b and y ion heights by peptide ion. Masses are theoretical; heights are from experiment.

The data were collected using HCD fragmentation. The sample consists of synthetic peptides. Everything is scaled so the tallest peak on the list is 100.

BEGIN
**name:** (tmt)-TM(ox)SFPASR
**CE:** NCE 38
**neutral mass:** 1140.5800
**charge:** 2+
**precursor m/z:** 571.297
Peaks
175.119/100 <y1>
262.151/7 <y2>
331.218/37 <b1>
430.241/30 <y4>
478.253/5 <b2>
565.285/23 <b3>
577.309/21 <y5>
664.341/25 <y6>
712.354/38 <b4>
811.377/7 <y7>
880.444/12 <b6>
967.476/7 <b7>
END

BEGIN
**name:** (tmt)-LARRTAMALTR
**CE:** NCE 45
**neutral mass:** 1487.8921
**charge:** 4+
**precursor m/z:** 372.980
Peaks
175.119/100 <y1>
195.129/1 <y3++>
242.836/9 <b4+++>
276.167/51 <y2>
276.519/8 <b5+++>
285.700/11 <b3++>
300.198/7 <b6+++>
343.254/25 <b1>
343.878/2 <b7+++>
363.750/2 <b4++>
389.251/32 <y3>
414.291/14 <b2>
449.793/7 <b6++>
460.288/33 <y4>
515.313/8 <b7++>
550.832/2 <b8++>
570.393/5 <b3>
591.328/5 <y5>
662.365/4 <y6>
763.413/2 <y7>
END

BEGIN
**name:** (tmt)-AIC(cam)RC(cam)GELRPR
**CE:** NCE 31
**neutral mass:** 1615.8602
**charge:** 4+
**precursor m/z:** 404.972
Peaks
136.589/3 <y2++>
175.119/20 <y1>
214.640/1 <y3++>
271.182/100 <y4++>
272.172/20 <y2>
301.207/13 <b1>
364.214/7 <y6++>
365.715/7 <b4++>
414.291/13 <b2>
439.561/2 <y10+++>
444.229/15 <y7++>
445.731/2 <b5++>
449.239/4 <b9+++>
474.241/11 <b6++>
481.590/6 <b10+++>
538.763/64 <b7++>
574.322/2 <b3>
595.305/5 <b8++>
602.295/1 <y9++>
658.837/2 <y10++>
END

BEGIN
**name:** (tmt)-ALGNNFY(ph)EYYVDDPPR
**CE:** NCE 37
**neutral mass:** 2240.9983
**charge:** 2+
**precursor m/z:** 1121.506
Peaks
175.119/26 <y1>
272.172/4 <y2>
301.207/13 <b1>
369.224/100 <y3>
414.291/7 <b2>
471.313/4 <b3>
484.251/3 <y4>
585.356/5 <b4>
699.399/7 <b5>
846.467/4 <b6>
1089.497/3 <b7>
1218.539/3 <b8>
1381.603/2 <b9>
1544.666/1 <b10>
1873.788/1 <b13>
END

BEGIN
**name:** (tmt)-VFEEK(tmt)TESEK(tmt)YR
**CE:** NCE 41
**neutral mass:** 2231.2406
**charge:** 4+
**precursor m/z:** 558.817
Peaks
175.119/100 <y1>
329.239/71 <b1>
338.182/15 <y2>
348.224/34 <y3++>
412.745/5 <y4++>
456.261/65 <y5++>
476.307/42 <b2>
500.293/19 <y8+++>
520.782/9 <y6++>
543.307/23 <y9+++>
546.329/43 <b5++>
571.306/18 <y7++>
586.321/6 <y10+++>
596.853/20 <b6++>
605.350/54 <b3>
632.362/29 <b10+++>
635.344/50 <y11+++>
661.374/37 <b7++>
686.717/63 <b11+++>
695.440/9 <y3>
704.890/12 <b8++>
734.392/27 <b4>
749.935/5 <y8++>
769.411/27 <b9++>
814.456/8 <y9++>
824.483/4 <y4>
878.978/12 <y10++>
911.515/14 <y5>
952.512/48 <y11++>
1040.557/10 <y6>
1141.605/12 <y7>
END

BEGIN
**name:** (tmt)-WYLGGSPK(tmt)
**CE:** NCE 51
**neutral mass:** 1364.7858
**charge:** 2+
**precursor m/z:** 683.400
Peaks
376.276/32 <y1>
416.250/100 <b1>
473.328/52 <y2>
560.361/4 <y3>
579.313/36 <b2>
617.382/3 <y4>
692.397/7 <b3>
749.418/7 <b4>
787.488/2 <y6>
806.440/3 <b5>
END

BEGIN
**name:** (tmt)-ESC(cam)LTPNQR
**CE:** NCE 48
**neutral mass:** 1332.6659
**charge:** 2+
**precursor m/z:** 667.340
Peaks
175.119/66 <y1>
303.178/15 <y2>
359.213/48 <b1>
446.245/36 <b2>
514.273/38 <y4>
606.275/100 <b3>
615.321/8 <y5>
719.360/39 <b4>
728.405/6 <y6>
820.407/18 <b5>
888.436/3 <y7>
975.468/13 <y8>
1031.503/1 <b7>
END

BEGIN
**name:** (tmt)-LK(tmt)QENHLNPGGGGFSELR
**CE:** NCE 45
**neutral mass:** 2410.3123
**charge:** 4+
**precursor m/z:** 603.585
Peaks
175.119/25 <y1>
288.203/24 <y2>
343.254/6 <b1>
350.760/10 <b2++>
403.577/5 <b6+++>
414.789/13 <b3++>
417.246/2 <y3>
479.310/45 <b4++>
488.746/2 <y10++>
504.278/8 <y4>
536.332/100 <b5++>
604.861/18 <b6++>
651.346/2 <y5>
661.403/1 <b7++>
700.512/2 <b2>
708.367/4 <y6>
718.425/2 <b8++>
765.389/5 <y7>
822.410/16 <y8>
879.432/30 <y9>
957.613/3 <b4>
976.485/27 <y10>
1071.656/10 <b5>
1090.528/5 <y11>
END

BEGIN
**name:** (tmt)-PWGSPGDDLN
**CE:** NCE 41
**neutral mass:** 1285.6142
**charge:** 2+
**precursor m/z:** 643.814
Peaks
133.061/63 <y1>
246.145/8 <y2>
513.302/34 <b2>
570.324/66 <b3>
657.356/100 <b4>
811.430/5 <b6>
926.457/18 <b7>
1041.484/68 <b8>
END

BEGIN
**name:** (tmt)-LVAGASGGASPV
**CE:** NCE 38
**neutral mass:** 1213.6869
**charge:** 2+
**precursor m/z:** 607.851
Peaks
215.139/100 <y2>
302.171/9 <y3>
343.254/11 <b1>
442.323/15 <b2>
513.360/11 <b3>
570.381/12 <b4>
641.418/16 <b5>
728.450/8 <b6>
785.472/6 <b7>
842.493/22 <b8>
913.530/18 <b9>
1000.562/14 <b10>
END

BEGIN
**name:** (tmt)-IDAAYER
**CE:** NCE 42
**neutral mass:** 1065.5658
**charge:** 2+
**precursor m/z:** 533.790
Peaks
175.119/100 <y1>
304.162/8 <y2>
343.254/15 <b1>
458.281/52 <b2>
467.225/4 <y3>
529.318/45 <b3>
538.262/5 <y4>
600.355/72 <b4>
609.299/64 <y5>
724.326/14 <y6>
763.419/17 <b5>
892.461/9 <b6>
END

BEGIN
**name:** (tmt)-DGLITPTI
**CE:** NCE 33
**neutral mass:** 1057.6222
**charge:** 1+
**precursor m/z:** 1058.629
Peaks
233.150/3 <y2>
330.202/10 <y3>
345.197/13 <b1>
402.219/18 <b2>
431.250/6 <y4>
515.303/92 <b3>
628.387/100 <b4>
729.434/93 <b5>
826.487/2 <b6>
927.535/7 <b7>
END